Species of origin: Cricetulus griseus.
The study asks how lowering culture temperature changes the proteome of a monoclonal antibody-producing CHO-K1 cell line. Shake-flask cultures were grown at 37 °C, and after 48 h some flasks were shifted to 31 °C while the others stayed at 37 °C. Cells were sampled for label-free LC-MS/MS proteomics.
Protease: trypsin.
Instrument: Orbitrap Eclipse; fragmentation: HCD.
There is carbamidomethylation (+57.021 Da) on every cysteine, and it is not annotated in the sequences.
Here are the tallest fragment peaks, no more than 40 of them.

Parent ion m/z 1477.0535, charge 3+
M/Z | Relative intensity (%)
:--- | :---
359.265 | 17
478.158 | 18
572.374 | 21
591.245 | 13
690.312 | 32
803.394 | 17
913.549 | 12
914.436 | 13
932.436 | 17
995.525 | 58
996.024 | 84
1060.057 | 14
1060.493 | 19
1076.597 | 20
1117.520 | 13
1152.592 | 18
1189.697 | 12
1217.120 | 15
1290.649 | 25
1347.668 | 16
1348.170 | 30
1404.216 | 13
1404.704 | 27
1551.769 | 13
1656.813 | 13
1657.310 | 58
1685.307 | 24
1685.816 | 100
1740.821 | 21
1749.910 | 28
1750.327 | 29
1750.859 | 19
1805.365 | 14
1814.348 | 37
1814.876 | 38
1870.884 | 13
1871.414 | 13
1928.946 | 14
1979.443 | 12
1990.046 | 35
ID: VLTCTDLEQGPNFFLDFENAQPTESEKEIYNQVNVVLK, probability 90%
Modifications: only the fixed ones
Theoretical neutral mass: 4428.1471 Da
Precursor mass error: -1.9 ppm
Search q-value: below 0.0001
Fragment annotation:
mz,ion
359.265,y3
478.158,TCTD internal
572.374,y5
690.312,b6
803.394,b7
913.549,y8
914.436,b8-H2O
932.436,b8
995.525,y17++
996.024,y17++ isotope
1060.493,b9
1076.597,y9
1117.520,b10
1189.697,y10
1347.668,y23++
1348.170,y23++ isotope
1404.216,y24++
1656.813,y28++
1685.307,y29++
1740.821,y30-NH3++
1805.365,y31-NH3++
1870.884,b32-H2O++
1990.046,y17